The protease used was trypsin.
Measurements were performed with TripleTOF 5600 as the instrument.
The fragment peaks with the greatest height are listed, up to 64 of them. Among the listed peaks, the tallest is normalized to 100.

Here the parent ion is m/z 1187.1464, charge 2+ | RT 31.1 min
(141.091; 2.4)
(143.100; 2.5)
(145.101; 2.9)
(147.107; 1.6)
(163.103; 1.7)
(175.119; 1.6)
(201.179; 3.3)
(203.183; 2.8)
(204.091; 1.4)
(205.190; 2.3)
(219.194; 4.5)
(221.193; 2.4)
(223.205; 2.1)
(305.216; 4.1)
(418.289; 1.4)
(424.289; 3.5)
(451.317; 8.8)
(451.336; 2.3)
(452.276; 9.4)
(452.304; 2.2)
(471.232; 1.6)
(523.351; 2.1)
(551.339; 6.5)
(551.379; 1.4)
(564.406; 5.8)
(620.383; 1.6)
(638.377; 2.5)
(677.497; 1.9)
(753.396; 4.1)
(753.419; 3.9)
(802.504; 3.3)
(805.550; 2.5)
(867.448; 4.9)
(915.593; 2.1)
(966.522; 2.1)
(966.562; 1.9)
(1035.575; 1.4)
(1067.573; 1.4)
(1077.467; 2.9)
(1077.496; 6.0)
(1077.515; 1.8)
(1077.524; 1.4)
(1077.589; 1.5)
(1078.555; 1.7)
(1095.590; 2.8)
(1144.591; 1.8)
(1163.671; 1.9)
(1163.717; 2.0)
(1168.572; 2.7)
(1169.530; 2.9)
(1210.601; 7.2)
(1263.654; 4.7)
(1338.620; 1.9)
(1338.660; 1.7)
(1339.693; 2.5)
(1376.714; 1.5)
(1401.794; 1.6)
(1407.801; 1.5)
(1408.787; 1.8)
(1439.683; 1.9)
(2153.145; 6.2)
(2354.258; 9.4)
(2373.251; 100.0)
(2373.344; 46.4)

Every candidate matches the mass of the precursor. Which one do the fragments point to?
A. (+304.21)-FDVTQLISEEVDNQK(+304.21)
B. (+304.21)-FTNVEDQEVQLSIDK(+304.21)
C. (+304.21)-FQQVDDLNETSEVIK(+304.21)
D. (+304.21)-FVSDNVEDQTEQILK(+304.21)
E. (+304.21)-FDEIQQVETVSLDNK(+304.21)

Candidate D: (+304.21)-FVSDNVEDQTEQILK(+304.21). b and y ions with a match: 2 for A, 2 for B, 3 for C, 14 for D and 2 for E.

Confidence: 99%
Assignments: [(424.29, "a1+"), (451.32, "y1+"), (452.28, "b1+"), (523.35, "a2+"), (551.34, "b2+"), (564.41, "y2+"), (620.38, "b3-H2O+"), (638.38, "b3+"), (677.50, "y3+"), (753.42, "b4+"), (805.55, "y4+"), (867.45, "b5+"), (966.52, "b6+"), (1078.56, "b7-NH3+"), (1163.67, "y7+"), (1210.60, "b8+"), (1338.66, "b9+"), (1439.68, "b10+")]